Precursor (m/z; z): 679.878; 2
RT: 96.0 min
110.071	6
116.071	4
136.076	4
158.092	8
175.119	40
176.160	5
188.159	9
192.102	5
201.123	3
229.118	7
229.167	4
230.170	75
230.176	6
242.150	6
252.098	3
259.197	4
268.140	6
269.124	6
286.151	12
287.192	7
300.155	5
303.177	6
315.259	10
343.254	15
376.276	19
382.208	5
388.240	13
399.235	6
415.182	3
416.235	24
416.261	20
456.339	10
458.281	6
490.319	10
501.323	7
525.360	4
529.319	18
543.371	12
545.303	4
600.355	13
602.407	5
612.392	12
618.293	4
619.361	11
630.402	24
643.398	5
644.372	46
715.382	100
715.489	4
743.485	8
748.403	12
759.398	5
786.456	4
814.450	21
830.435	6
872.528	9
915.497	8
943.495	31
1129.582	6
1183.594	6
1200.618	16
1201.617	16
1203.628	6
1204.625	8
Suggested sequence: (tmt)-GELADVELQR
Confidence in the match: high, 99%
Also possible: none close
Share of listed intensity explained: 63%
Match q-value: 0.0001
Stretches of unproven order: none
Fragment matches: 715.382 b5, 230.170 intact tag, 644.372 y5, 175.119 y1, 943.495 b7, 416.235 b2, 814.450 b6, 416.261 y3, 529.319 b3, 600.355 b4, 388.240 a2, 286.151 y2-17, 915.497 a7, 158.092 y1-17, 229.118 int(VE), 501.323 a3, 287.192 b1, 303.177 y2, 242.150 int(LQ), 399.235 y3-17, 830.435 y7, 300.155 int(LAD), 759.398 y6, 545.303 y4, 786.456 a6, 259.197 a1, 201.123 int(VE-28), 415.182 int(ADVE)

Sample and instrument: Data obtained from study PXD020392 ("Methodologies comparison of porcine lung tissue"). Sample organism: Sus scrofa domesticus. Lung proteins extracted by boiling in SDS/NP-40 lysis buffer, BCA and in-gel quantitation, TMT 11-plex labelling, peptide fractionation, Orbitrap LC-MS with MS2, SPS-MS3 or RTS-MS3 acquisition. Sample details: material: lung tissue; tmt mix: control and hydrogen sulfide inhalation lung samples; fraction: fraction 4. Digestion enzyme: trypsin. Instrument: Orbitrap Fusion Lumos (fragmentation by HCD).